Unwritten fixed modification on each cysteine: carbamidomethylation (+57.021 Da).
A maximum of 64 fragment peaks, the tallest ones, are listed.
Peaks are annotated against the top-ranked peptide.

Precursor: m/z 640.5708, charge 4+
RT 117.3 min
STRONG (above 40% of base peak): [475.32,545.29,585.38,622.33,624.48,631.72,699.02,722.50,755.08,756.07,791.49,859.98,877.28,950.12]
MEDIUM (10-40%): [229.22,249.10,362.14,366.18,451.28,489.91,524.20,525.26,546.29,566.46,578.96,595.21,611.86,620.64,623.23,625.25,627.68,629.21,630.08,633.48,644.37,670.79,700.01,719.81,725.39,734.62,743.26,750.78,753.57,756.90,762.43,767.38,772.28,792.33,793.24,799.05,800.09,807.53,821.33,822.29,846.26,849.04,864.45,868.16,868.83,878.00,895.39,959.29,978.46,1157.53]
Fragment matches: 545.29 = y_4+, 644.37 = y_5+ +V, 864.45 = y_7+ +GY, 978.46 = y_8+ +N, 489.91 = y_8++, 229.22 = b_2+ +DI, 756.07 = b_13++, 791.49 = b_14++ +A, 877.28 = b_16++ +NG, 585.38 = b_16+++, 868.16 = b_16-H2O++, 807.53 = y_6+ or y_14++
Top hit: DISDDRFPKPPEIANGYVEHLF, 99%
Mods: none | Share of listed intensity explained: 26% | Bonds covered: 7 of 21 | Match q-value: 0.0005 | Cleavage: one end was not made by the enzyme | Stretches of unproven order: D1-I2, S3-I13, E19-F22

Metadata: The analysed material came from Homo sapiens. Sample conditions: method: Orbitrap Fusion Lumos, chymotrypsin digest, CID. The protein sample was treated with chymotrypsin for digestion. These are CID spectra. Fragment m/z values are accurate only to about 0.5.